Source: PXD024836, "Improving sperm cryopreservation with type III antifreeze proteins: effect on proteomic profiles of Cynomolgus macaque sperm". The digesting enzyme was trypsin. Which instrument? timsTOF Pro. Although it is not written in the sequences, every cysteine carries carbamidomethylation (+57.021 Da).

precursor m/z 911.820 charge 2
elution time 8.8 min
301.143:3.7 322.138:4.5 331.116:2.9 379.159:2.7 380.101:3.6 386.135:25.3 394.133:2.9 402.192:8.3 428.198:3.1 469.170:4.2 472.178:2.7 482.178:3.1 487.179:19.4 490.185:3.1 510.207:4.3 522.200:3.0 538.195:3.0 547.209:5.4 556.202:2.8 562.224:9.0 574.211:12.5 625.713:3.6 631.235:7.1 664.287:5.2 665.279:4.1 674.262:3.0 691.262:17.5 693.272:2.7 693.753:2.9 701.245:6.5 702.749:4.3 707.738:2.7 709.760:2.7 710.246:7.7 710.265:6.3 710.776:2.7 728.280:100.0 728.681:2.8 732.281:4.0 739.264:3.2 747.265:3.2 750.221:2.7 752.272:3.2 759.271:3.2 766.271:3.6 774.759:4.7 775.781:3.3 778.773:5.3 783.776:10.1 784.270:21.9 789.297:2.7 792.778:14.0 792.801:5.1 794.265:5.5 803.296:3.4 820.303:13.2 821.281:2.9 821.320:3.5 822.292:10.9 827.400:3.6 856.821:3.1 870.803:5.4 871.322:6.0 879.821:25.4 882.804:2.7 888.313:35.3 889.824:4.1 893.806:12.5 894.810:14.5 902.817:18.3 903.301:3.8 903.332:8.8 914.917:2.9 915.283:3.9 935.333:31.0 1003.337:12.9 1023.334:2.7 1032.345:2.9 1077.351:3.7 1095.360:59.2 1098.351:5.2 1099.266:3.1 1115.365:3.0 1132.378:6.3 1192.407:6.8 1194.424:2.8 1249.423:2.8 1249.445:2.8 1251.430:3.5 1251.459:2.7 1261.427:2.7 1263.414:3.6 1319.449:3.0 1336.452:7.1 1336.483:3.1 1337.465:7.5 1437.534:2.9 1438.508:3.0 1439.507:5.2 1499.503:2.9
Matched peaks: y3 (386.135), y4 (487.179), y5 (574.211), y6 (631.235), y7 (728.280), y8 (888.313), y9 (1003.337), y10 (1132.378), y11 (1261.427), b3 (301.143), b4 (402.192), b5 (562.224), b6 (691.262), b7 (820.303), b8 (935.333), b9 (1095.360), b10 (1192.407), b11 (1249.445), b12 (1336.483), b13 (1437.534), b14++ (792.778), b15++ (821.281), y3-CH4SO (322.138), y4-H2O (469.170), y5-H2O (556.202), y7-CH4SO (664.287), b7-NH3 (803.296), b9-H2O (1077.351), b12-NH3 (1319.449), b13-H2O++ (710.265), b14-H2O++ (783.776), b14-NH3++ (784.270), precursor-CH4SO++ (879.821), precursor-H2O++ (902.817), precursor-NH3++ (903.301), int(PGSTM(ox)G) (547.209)
Plausible peptides:
  GKDTCEEDCPGSTM(ox)GY - 0.99
Mods: oxidation on M14
Calculated mass: 1821.6492 Da
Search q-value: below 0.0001
Cleavage: one end was not made by the enzyme